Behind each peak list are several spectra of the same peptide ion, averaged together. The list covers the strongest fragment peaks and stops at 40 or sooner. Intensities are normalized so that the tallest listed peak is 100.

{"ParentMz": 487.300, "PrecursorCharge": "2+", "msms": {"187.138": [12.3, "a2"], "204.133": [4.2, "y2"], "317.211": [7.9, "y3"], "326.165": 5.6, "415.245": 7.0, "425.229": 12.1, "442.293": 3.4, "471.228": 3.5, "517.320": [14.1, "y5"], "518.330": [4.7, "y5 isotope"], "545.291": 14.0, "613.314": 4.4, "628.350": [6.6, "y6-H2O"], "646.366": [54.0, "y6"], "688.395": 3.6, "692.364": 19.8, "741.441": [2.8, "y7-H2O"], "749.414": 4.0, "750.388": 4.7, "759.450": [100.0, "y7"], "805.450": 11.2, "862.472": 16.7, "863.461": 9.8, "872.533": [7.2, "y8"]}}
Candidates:
1. TLLETVIGK (0.99)
Mods: none
Chemical formula: C44H80N10O14
Calculated mass: 972.5855 Da
Matched intensity: 64%
Order taken from the database: T5-V6, G8-K9

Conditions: In terms of species, the sample is from Zea mays. Fragmentation method: CID.